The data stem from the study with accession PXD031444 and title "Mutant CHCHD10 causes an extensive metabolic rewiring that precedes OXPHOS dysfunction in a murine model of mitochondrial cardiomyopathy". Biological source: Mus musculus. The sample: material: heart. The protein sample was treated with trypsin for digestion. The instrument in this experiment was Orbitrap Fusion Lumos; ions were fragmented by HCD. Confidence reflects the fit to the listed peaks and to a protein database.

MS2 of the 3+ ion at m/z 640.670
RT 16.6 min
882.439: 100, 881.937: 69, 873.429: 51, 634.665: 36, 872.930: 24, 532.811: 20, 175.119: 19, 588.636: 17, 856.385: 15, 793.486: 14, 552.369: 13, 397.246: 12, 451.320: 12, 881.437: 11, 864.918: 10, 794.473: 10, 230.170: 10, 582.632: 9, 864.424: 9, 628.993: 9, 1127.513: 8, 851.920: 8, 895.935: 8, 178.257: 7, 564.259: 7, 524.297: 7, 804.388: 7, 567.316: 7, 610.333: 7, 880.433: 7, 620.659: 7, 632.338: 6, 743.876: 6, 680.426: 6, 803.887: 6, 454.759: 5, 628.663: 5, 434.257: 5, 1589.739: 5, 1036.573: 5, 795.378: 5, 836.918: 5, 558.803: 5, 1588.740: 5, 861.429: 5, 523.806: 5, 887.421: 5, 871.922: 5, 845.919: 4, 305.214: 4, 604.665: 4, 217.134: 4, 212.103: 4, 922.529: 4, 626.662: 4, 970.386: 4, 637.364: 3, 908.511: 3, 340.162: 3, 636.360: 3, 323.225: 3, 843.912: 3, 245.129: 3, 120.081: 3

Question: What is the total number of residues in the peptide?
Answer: Residue count: 10.

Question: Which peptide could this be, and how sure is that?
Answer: [TMTpro]-EC[Carbamidomethyl]FDRDGK[TMTpro]ER
Conf.: very high

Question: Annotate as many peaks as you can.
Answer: 175.12 y1, 793.49 y4, 397.25 y4²⁺, 908.51 y5, 454.76 y5²⁺, 532.81 y6²⁺, 743.88 y9²⁺, 434.26 b1, 856.39 b4, 1127.51 b6, 564.26 b6²⁺, 523.81 y6-H2O²⁺, 524.30 y6-NH3²⁺, 634.67 prec-H2O³⁺, 120.08 imm F, 305.21 cleaved tag

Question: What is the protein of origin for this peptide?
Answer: Major vault protein (Mvp, Q9EQK5), residues 181 to 190.

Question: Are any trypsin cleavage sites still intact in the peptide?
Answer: 2 found, after R5 and K8.